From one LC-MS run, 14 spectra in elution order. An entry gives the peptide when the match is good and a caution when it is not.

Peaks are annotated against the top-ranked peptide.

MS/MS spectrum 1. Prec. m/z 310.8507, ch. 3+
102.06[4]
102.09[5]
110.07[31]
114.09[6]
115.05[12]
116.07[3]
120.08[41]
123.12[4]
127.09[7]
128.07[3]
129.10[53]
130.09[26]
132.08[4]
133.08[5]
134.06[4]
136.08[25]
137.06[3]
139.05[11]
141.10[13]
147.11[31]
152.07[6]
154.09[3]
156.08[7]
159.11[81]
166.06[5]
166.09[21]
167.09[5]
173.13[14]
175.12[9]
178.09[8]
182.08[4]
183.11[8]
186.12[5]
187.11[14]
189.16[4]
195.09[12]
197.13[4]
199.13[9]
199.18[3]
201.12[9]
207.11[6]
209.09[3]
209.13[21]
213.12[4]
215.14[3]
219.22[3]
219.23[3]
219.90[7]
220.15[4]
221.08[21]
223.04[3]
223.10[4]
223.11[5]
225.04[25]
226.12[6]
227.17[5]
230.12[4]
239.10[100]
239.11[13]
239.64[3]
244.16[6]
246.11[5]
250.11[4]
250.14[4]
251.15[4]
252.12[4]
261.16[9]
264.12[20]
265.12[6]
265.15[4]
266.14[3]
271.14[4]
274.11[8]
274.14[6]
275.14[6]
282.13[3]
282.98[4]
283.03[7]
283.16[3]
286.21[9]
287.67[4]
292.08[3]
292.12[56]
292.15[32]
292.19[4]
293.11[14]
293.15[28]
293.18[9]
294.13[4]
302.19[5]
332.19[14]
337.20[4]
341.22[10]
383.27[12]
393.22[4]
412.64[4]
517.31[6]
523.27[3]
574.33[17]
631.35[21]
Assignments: 129.10 (y1-H2O), 130.09 (y1-NH3), 147.11 (y1), 173.13 (a2), 183.11 (b2-H2O), 201.12 (b2), 261.16 (y2), 287.67 (y4(2+)), 332.19 (y3), 574.33 (y4), 631.35 (y5)
Possible peptides:
1. ISVGK[GG]ANK [probable]
Species: Homo sapiens

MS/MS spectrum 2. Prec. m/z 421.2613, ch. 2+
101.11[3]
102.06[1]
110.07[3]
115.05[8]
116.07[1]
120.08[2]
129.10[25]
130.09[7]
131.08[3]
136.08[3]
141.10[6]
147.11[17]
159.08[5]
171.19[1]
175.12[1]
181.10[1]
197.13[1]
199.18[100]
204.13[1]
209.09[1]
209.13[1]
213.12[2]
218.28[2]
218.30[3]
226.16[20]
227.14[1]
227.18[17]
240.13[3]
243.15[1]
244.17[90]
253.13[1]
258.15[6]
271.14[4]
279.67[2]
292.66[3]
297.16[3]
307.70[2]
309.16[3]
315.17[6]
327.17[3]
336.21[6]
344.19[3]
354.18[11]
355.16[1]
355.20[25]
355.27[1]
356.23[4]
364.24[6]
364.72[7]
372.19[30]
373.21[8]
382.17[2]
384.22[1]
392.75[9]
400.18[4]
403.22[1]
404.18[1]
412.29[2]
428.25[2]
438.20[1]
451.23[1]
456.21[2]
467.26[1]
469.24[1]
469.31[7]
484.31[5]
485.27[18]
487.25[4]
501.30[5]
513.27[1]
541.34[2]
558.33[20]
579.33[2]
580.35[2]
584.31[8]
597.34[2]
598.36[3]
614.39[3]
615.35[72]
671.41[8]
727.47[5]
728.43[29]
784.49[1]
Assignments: 101.11 (imm(K)), 102.06 (imm(E)), 129.10 (y1-H2O), 130.09 (y1-NH3), 147.11 (y1), 199.18 (a2), 226.16 (y2-H2O), 227.14 (y2-NH3), 227.18 (b2), 244.17 (y2), 297.16 (internal-KGE-H2O), 315.17 (internal-KGE), 355.27 (b3), 364.72 (y7(2+)), 372.19 (internal-KGEG), 412.29 (b4), 428.25 (internal-LKGE), 469.24 (y5-H2O), 487.25 (y5), 541.34 (b5), 580.35 (b6-H2O), 597.34 (y6-H2O), 598.36 (b6), 615.35 (y6), 728.43 (y7)
Possible peptides:
1. LLKGEGPK [probable]
Species: Homo sapiens

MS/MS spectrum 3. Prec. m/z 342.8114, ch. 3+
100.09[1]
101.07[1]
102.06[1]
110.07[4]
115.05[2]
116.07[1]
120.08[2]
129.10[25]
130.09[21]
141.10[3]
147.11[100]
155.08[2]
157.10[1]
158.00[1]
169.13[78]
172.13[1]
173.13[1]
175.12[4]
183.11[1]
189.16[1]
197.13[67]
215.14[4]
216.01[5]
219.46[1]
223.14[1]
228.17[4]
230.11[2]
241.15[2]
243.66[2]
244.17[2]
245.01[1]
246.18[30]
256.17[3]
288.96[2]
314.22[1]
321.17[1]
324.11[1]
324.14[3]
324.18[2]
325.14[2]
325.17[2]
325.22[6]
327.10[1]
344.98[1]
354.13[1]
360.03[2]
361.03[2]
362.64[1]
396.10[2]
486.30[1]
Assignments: no ion series assigned
Possible peptides: unassigned

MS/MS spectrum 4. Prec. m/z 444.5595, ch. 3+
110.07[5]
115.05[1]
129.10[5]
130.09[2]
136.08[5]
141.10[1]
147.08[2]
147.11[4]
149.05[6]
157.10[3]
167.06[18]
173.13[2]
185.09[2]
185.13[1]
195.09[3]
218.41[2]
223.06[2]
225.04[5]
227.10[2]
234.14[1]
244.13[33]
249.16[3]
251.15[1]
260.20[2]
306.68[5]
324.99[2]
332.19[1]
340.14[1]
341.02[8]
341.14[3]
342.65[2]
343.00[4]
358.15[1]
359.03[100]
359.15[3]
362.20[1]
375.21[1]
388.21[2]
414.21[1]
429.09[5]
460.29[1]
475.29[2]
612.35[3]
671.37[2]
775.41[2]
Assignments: 129.10 (y1-H2O), 130.09 (y1-NH3), 147.11 (y1), 157.10 (a2), 185.09 (b2), 244.13 (a3), 332.19 (y3), 671.37 (y6)
Possible peptides:
1. SPSK[GG]M[Oxidation]PEINAK [uncertain]

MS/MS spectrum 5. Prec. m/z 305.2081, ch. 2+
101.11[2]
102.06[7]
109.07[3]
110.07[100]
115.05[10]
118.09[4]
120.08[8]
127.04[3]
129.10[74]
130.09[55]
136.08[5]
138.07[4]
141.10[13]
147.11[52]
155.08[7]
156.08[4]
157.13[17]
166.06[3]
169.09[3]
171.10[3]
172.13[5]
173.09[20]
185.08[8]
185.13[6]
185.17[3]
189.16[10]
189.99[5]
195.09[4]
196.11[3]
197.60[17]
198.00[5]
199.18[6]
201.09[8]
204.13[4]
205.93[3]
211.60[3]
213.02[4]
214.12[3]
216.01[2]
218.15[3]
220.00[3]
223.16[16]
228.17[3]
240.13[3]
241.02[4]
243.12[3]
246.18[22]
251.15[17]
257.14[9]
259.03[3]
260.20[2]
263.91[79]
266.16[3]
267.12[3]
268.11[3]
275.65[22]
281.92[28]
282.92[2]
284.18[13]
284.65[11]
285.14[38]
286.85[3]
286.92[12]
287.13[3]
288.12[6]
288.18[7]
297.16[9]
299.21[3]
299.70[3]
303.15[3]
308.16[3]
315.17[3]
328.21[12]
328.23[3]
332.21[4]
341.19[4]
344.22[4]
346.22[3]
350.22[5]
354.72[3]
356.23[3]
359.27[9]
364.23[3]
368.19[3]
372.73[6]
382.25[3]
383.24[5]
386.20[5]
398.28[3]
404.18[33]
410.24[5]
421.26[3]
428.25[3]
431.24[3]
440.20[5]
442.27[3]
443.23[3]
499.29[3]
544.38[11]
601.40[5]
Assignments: no ion series assigned
Possible peptides: not identified

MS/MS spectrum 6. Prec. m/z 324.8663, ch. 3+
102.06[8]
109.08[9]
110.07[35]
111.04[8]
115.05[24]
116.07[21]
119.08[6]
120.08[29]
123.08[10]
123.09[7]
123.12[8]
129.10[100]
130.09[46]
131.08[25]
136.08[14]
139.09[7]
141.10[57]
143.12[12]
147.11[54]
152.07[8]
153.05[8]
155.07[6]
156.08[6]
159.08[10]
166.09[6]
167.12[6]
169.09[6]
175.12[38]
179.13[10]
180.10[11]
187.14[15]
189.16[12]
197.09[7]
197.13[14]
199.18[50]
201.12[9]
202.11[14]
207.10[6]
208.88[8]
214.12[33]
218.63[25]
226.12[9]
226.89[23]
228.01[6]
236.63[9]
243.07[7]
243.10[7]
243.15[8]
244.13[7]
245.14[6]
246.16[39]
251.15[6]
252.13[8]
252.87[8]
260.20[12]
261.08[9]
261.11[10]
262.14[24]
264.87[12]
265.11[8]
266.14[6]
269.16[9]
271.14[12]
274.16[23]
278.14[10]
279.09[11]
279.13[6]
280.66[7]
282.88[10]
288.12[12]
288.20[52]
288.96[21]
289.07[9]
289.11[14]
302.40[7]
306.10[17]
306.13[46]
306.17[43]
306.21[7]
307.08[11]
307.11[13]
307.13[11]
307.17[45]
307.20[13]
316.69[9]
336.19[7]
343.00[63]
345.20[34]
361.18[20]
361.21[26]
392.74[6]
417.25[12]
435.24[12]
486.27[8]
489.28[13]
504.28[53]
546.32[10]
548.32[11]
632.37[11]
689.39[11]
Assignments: 129.10 (b2(2+)), 130.09 (y1-NH3), 147.11 (y1), 187.14 (y3(2+)), 260.20 (y2), 486.27 (b4)
Possible peptides:
1. KKNDNLLK [uncertain]

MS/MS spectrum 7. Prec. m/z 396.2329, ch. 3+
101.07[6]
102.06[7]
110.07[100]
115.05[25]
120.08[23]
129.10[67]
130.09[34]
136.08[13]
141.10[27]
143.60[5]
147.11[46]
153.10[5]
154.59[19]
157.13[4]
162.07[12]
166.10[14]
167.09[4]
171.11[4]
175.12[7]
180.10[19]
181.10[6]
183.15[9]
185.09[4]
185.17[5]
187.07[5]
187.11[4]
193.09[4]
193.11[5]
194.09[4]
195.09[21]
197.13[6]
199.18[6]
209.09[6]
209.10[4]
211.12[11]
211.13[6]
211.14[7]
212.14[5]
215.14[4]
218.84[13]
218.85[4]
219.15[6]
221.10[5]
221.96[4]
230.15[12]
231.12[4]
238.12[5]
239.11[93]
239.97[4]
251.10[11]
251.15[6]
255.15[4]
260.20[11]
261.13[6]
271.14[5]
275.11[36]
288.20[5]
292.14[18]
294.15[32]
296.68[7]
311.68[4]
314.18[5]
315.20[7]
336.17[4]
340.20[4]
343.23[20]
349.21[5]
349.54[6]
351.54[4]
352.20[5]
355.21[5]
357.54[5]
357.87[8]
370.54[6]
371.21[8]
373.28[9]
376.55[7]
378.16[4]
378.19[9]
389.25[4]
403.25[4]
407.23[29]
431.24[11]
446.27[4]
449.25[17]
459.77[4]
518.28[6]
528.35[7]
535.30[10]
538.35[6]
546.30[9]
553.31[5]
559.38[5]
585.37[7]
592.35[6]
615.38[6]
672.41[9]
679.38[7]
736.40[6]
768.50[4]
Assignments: 101.07 (imm(Q)), 102.06 (imm(E)), 129.10 (y1-H2O), 130.09 (y1-NH3), 147.11 (y1), 260.20 (y2), 314.18 (b2), 371.21 (b3), 373.28 (y3), 559.38 (y5)
Possible peptides:
1. K[GG]AGEQSVLLK [favoured]

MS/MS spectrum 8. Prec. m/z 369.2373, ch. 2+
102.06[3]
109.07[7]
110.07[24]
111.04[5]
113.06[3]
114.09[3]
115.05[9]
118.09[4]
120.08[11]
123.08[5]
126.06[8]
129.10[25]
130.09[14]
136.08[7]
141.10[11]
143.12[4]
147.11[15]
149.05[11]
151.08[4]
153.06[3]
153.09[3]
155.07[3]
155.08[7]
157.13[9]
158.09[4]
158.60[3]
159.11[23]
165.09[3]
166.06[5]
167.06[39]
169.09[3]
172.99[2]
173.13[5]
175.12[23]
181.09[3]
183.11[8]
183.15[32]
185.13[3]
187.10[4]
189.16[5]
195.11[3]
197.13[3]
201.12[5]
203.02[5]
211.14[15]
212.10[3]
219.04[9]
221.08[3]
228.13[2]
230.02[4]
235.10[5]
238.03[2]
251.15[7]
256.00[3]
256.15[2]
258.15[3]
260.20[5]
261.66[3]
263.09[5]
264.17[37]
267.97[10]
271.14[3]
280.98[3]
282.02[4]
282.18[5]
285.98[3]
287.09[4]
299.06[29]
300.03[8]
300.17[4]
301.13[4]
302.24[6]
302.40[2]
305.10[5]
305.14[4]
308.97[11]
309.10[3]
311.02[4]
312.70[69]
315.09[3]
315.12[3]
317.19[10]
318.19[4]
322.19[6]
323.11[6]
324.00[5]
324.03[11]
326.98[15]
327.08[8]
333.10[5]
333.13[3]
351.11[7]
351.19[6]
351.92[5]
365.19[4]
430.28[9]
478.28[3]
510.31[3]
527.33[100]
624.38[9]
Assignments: 158.09 (y1-NH3), 175.12 (y1), 183.15 (a2), 211.14 (b2), 264.17 (y5(2+)), 282.18 (internal-PIA), 300.17 (y3-NH3), 312.70 (y6(2+)), 317.19 (y3), 430.28 (y4), 510.31 (y5-NH3), 527.33 (y5), 624.38 (y6)
Possible peptides:
1. IPPIAAR [favoured]

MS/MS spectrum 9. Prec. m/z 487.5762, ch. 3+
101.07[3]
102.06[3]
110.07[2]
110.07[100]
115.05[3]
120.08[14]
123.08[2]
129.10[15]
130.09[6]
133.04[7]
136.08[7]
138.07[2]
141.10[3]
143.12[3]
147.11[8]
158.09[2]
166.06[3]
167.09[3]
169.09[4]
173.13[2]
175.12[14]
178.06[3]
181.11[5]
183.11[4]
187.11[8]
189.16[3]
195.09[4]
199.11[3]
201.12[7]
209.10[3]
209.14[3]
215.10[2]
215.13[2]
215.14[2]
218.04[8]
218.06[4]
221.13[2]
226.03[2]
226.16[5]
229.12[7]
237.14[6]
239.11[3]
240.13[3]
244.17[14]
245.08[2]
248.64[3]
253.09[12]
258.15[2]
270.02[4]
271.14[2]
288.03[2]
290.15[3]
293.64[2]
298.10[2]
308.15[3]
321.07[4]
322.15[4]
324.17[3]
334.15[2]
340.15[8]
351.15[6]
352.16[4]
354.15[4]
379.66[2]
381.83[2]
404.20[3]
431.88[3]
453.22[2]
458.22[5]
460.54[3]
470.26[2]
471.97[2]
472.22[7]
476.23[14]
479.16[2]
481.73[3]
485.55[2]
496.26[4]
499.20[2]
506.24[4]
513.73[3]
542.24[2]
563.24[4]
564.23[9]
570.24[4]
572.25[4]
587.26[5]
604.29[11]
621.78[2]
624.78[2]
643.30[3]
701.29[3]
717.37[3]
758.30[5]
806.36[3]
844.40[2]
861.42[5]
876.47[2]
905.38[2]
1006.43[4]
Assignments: 101.07 (imm(Q)), 102.06 (imm(E)), 158.09 (y1-NH3), 175.12 (y1), 201.12 (a2), 229.12 (b2), 290.15 (y2), 293.64 (y4-H2O(2+)), 340.15 (b3-H2O), 458.22 (y3-H2O), 476.23 (y3), 587.26 (y4-NH3), 604.29 (y4), 717.37 (y5), 844.40 (y7-NH3), 861.42 (y7)
Possible peptides:
1. LDEK[GG]GSLQWDR [secure]
Species: Homo sapiens
Another precursor seems to contribute: HDVM[Oxidation]AHVHTFGHC[Carbamidomethyl]C[Carbamidomethyl]PK, charge 4, m/z 487.96; its peaks: 147.11 (y1), 244.17 (y2), 253.09 (b2), 352.16 (b3), 404.20 (y3), 499.20 (b4), 564.23 (y4), 570.24 (b5), 701.29 (y5), 758.30 (y6), 806.36 (b7), 905.38 (y7), 1006.43 (y8)

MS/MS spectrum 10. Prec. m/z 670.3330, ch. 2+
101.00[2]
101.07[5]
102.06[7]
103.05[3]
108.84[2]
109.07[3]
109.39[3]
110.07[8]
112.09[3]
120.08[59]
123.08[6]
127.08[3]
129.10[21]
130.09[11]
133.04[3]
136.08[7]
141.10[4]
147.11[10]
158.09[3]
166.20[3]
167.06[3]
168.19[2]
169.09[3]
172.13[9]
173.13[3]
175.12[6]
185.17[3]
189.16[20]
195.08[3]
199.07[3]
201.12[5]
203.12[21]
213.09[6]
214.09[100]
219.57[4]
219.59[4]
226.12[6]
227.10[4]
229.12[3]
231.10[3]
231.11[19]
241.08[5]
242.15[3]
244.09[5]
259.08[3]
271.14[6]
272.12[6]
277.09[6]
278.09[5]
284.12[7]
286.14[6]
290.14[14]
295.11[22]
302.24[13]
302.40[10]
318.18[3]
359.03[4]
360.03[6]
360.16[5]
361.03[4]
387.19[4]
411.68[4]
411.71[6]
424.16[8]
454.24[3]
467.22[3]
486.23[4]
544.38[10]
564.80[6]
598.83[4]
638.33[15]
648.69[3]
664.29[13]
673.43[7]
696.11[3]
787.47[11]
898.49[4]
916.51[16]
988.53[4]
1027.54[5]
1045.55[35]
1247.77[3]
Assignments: 120.08 (imm(F)), 158.09 (y1-NH3), 175.12 (y1), 295.11 (b2), 424.16 (b3), 544.38 (y4), 638.33 (precursor-CH4SO(2+)), 673.43 (y5), 787.47 (y6), 898.49 (y7-H2O), 916.51 (y7), 1027.54 (y8-H2O), 1045.55 (y8)
Possible peptides:
1. FM[Oxidation]EENEKLKR [favoured]

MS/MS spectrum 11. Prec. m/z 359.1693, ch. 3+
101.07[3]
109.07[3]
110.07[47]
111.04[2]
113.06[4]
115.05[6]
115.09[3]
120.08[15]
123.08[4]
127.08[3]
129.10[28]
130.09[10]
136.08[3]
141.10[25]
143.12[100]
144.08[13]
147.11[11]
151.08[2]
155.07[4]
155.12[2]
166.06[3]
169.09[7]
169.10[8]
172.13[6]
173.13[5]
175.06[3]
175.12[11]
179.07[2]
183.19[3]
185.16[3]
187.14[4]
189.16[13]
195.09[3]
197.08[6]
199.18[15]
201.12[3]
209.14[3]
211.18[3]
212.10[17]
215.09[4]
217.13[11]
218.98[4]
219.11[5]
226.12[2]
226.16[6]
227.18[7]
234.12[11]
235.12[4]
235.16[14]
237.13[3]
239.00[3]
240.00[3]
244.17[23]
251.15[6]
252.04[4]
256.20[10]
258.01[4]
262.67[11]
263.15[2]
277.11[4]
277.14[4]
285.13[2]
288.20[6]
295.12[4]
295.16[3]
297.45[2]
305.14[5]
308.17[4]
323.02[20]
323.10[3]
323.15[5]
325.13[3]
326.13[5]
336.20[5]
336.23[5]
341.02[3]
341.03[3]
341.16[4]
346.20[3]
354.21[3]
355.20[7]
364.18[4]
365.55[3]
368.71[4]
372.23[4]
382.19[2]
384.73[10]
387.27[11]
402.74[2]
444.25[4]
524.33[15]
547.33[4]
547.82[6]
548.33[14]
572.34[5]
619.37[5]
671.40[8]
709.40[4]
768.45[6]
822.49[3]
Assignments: no ion series assigned
Possible peptides: not identified

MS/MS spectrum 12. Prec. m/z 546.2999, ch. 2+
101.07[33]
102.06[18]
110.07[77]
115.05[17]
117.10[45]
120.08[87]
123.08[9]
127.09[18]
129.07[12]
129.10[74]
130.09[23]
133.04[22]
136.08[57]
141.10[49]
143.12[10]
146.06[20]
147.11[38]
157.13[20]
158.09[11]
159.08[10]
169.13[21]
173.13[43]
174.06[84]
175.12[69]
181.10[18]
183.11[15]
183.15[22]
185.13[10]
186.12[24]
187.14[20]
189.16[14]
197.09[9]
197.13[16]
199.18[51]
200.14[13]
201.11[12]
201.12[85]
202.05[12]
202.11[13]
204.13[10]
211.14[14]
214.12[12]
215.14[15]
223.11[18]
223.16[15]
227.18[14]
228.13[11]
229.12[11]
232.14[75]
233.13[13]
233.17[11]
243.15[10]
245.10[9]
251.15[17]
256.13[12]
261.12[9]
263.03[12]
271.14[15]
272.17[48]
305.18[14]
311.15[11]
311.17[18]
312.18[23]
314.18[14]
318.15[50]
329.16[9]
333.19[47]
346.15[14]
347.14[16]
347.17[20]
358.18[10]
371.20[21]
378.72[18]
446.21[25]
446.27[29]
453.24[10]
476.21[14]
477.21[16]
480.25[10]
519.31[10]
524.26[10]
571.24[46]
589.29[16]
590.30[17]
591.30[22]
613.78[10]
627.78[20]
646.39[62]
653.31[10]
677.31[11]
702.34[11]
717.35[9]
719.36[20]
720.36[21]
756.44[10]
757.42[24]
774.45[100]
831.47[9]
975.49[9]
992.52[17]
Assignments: no ion series assigned
Possible peptides: no confident match

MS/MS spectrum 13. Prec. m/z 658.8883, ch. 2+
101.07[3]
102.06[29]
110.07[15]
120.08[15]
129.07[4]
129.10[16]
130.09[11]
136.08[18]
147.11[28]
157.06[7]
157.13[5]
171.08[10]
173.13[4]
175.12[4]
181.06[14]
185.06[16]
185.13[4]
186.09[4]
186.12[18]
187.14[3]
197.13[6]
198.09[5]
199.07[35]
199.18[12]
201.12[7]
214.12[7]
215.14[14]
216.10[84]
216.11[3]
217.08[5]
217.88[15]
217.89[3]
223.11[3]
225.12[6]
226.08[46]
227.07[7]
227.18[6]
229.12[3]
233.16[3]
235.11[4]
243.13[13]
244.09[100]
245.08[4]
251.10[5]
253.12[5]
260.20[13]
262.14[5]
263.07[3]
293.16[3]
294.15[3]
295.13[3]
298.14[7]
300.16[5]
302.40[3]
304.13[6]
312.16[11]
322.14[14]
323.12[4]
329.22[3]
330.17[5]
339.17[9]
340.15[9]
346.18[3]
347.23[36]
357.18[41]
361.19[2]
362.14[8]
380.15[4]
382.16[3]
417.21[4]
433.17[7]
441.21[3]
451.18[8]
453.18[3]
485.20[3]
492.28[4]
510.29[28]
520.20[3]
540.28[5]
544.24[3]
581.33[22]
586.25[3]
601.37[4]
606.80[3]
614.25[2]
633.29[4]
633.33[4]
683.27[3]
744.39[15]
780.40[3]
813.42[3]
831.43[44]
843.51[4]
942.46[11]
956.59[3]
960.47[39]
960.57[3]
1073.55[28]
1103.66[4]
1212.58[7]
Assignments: 120.08 (imm(F)), 129.10 (y1-H2O), 130.09 (y1-NH3), 147.11 (y1), 186.12 (a2), 214.12 (b2), 260.20 (y2), 361.19 (b3), 601.37 (y5), 843.51 (y6), 956.59 (y7), 1103.66 (y8)
Possible peptides:
1. NVFLK[GG]NNLLK [favoured]

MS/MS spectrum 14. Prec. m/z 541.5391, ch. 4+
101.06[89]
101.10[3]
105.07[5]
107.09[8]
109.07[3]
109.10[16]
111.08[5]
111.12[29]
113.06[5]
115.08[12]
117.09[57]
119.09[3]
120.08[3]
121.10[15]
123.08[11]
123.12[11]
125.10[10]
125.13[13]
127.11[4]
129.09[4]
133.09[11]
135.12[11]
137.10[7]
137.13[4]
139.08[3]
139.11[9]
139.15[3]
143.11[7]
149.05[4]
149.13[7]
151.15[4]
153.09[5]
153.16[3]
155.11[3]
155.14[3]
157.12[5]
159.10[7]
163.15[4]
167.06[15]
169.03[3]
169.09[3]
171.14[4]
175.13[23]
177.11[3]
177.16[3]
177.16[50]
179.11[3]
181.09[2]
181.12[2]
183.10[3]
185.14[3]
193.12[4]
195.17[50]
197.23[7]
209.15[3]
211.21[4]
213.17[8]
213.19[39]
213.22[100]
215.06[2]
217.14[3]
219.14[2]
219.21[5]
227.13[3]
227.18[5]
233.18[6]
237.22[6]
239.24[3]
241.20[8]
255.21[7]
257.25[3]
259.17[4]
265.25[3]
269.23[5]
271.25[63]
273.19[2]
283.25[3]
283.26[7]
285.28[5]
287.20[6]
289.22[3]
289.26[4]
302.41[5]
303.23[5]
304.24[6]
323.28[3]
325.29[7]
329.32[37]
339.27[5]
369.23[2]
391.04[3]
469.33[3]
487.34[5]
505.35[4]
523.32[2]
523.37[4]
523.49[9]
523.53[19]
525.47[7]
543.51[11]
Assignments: no ion series assigned
Possible peptides: no confident match

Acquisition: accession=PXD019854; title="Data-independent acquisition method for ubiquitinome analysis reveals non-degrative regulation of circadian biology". Biological source: Homo sapiens. The study develops a data-independent acquisition workflow for antibody-enriched diGly (ubiquitin remnant) peptides and applies it to TNF signaling and the circadian ubiquitinome in human cell lines. Digest: trypsin. Tandem mass spectra were obtained on Q Exactive by means of HCD fragmentation.